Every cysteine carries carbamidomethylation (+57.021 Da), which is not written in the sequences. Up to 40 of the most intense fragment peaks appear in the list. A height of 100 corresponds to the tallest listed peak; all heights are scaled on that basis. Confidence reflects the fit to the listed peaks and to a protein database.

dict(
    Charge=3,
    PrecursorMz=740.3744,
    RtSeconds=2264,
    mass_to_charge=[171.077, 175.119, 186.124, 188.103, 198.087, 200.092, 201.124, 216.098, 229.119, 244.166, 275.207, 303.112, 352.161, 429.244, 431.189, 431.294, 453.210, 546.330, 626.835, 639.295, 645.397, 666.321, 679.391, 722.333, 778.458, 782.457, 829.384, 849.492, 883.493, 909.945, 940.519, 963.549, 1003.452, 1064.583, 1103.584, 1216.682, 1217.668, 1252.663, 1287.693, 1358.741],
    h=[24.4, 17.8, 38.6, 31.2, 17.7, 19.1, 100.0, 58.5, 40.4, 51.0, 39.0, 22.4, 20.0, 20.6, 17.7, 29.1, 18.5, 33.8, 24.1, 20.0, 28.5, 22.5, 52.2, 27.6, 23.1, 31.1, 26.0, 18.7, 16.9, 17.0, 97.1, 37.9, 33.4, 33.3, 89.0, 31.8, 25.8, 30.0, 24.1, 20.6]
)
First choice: NTGKNWCAALYGTHVDGVKK (confidence 99%)
PTMs: only the fixed ones; Formula: C97H151N29O29S; Matched intensity: 54%; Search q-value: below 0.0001; Source protein: Uncharacterized protein (DPMN_101509, A0A9D4R964); Residues: 111-130; Residues whose order the peaks leave open: N1-T2, G3-K4, N5-C7, G17-V18
Ion assignments: 186.124: internal GK, 188.103: a2, 198.087: b2-H2O, 216.098: b2, 275.207: y2, 303.112: internal CAA, 352.161: internal HVD, 431.189: b7²⁺, 431.294: y4, 453.210: internal THVD, 546.330: y5, 645.397: y6, 782.457: y7, 883.493: y8, 909.945: y16²⁺, 940.519: y9, 1003.452: b9, 1103.584: y10, 1216.682: y11, 1287.693: y12, 1358.741: y13

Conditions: The sample comes from Dreissena polymorpha. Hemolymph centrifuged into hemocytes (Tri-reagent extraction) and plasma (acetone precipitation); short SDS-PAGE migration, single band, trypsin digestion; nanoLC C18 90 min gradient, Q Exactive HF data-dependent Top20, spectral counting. The enzyme used for digestion was trypsin. Acquisition instrument: Q Exactive HF.